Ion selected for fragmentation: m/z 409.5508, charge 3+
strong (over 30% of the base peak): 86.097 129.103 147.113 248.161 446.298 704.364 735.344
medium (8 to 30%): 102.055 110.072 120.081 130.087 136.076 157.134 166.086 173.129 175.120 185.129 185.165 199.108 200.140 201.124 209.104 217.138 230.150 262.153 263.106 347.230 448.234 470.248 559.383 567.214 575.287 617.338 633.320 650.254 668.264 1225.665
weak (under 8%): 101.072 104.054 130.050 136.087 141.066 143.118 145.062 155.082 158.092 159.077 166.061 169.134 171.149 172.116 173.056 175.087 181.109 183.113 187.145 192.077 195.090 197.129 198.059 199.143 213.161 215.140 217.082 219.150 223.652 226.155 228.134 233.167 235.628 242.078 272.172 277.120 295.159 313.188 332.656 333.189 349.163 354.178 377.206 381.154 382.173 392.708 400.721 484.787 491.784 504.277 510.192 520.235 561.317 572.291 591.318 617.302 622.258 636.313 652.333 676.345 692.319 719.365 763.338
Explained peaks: 86.097: immonium L/I | 102.055: immonium E | 110.072: immonium H | 129.103: y1-H2O | 130.087: y1-NH3 | 147.113: y1 | 181.109: a2 | 209.104: b2 | 215.140: y4-NH3++ | 223.652: y4++ | 230.150: y2-H2O | 248.161: y2 | 347.230: y3 | 381.154: b4 | 382.173: b8-H2O++ | 446.298: y4 | 510.192: b5 | 559.383: y5 | 567.214: b6 | 650.254: b7-H2O | 668.264: b7 | 763.338: b8-H2O
Proposed sequence: AHGDEGTIVVTK
ID confidence: 99%
PTMs: none; Chemical formula: C52H87N15O19; Theoretical neutral mass: 1225.6303 Da; Explained intensity: 43%; Cleavages seen: 9 of 11; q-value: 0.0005; Protein: Mannose-1-phosphate guanyltransferase (SMACR_07928, A0A8S8ZBS7); Position in protein: 126-137; Observed mass: 1225.631 Da; Order not shown by the fragments: A1-H2, G3-D4

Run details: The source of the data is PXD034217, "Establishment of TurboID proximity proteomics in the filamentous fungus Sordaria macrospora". The biological material was derived from Sordaria macrospora. Recorded for this sample: material: mycelium; medium: Sordaria Westergaard's medium with 50 nM biotin and 40 mg/L arginine; time: 4 days growth; treatment: biotin boost 10 µM, 30 min; extract: biotin affinity purification (Strep-Tactin). The peptides come from proteins digested with trypsin. Instrument | Q Exactive HF. Where isotope peaks gave a fragment's charge, it was converted to its singly charged m/z.